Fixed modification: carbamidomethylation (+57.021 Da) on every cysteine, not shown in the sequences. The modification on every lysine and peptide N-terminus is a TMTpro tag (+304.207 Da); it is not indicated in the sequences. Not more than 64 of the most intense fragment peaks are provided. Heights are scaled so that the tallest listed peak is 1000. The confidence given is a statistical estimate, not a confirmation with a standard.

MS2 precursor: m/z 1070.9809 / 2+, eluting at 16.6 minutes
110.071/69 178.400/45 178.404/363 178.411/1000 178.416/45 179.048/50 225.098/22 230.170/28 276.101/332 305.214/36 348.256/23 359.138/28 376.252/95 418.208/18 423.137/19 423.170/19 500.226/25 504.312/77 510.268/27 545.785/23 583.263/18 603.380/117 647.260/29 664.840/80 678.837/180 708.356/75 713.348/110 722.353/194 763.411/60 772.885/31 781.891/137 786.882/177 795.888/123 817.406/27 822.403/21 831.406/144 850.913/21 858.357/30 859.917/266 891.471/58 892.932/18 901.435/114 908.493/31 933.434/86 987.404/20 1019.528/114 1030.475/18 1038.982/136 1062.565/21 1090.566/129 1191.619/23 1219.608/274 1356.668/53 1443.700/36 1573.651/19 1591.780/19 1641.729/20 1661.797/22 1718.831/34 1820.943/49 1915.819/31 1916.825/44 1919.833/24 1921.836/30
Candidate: AQVCQQAEHSFAGM[+15.9949]PC, 99%
Elemental formula: C82[13C]7H138N24[15N]2O29S3
Matched intensity: 58%
Species: Homo sapiens
What each peak is: Imm-H at 110.071, y1 at 179.048, int HS at 225.098, y2 at 276.101, intact tag at 305.214, a1 at 348.256, y3-CH4SO at 359.138, b1 at 376.252, y3 at 423.137, int FAGM[+15.9949] at 423.170, b2 at 504.312, b3 at 603.380, b9^2 at 678.837, b10-H2O^2 at 713.348, b10^2 at 722.353, b4 at 763.411, b11-H2O^2 at 786.882, b11^2 at 795.888, b12-H2O^2 at 822.403, b12^2 at 831.406, b13-H2O^2 at 850.913, y8-CH4SO at 858.357, b13^2 at 859.917, b5 at 891.471, b14^2 at 933.434, y9-CH4SO at 987.404, b6 at 1019.528, precursor-CH4SO^2 at 1038.982, a7 at 1062.565, b7 at 1090.566, a8 at 1191.619, b8 at 1219.608, b9 at 1356.668, b10 at 1443.700, y14-CH4SO at 1573.651, b12 at 1661.797, b13 at 1718.831

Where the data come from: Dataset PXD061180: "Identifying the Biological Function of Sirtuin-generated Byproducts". Source species: Homo sapiens. The sample: strain: HCT116; material: cell lysate; extract: soluble fraction after 48-58 °C heat gradient; multiplexed treatments: water control, O-acetyl-ADP-ribose, ADP-ribose, nicotinamide, NAD, AMP (1 mM each). Protein cleavage by trypsin. Mass spectrometer: Orbitrap Fusion Lumos. Fragmentation method: HCD.